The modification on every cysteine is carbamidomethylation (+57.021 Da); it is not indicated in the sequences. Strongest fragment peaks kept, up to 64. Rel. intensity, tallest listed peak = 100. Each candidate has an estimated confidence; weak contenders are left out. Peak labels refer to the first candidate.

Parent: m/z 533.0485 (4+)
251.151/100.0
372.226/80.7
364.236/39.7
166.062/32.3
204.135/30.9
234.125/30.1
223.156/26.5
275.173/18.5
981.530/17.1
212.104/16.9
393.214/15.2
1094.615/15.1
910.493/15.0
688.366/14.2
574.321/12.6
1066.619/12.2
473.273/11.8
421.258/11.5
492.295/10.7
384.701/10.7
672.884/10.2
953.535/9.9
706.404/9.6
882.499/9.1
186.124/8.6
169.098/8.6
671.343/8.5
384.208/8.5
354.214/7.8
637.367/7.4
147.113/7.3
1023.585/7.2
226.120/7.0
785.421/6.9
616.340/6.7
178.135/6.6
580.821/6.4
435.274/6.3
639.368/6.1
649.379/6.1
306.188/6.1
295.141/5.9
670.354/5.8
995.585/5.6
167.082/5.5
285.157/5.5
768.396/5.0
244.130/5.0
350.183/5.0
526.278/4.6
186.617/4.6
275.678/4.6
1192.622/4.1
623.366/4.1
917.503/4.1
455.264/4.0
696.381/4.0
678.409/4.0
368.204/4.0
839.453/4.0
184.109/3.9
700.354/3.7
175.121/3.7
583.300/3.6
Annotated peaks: y(1) (147.113), y(2) (204.135), y(3) (275.173), y(4) (372.226), y(4)++ (186.617), y(5) (473.273), y(6) (574.321), y(7) (688.366), y(8) (785.421), y(8)++ (393.214), b(2) (251.151), b(3) (364.236), b(4) (435.274), b(5) (492.295), b(6) (639.368), b(7) (696.381), b(11)++ (580.821), b(12)++ (637.367), b(13)++ (672.884), y(2)-H2O (186.124), y(4)-H2O (354.214), y(5)-H2O (455.264), y(7)-H2O (670.354), y(7)-NH3 (671.343), y(8)-NH3 (768.396), y(8)-H2O++ (384.208), y(8)-NH3++ (384.701), a(2) (223.156), internal AP (169.098), internal PN-CO (184.109), internal PN (212.104), internal PAG (226.120), internal PNR (368.204), internal PNRPIA (649.379)
Hits: {"IHIAGFGPNRPIAPNTTPAGK": "confident, 99%"}
Chemical formula: C96H153N29O26; Error: +5.0 ppm; Explained intensity: 67%; Bonds covered: 16 of 20; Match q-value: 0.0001; Protein: Flagellar motor rotation protein MotB (MotB, Q1PZJ0); Precursor neutral mass: 2128.165 Da; Stretches of unproven order: I1-H2, P8-P11

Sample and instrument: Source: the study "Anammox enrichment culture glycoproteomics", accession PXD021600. Organisms in this study: Candidatus Kuenenia stuttgartensis and Candidatus Brocadia sapporoensis. Sample details: material: enrichment culture biomass. The peptides come from proteins digested with trypsin. The mass spectrometer used was Q Exactive, with HCD as the fragmentation method.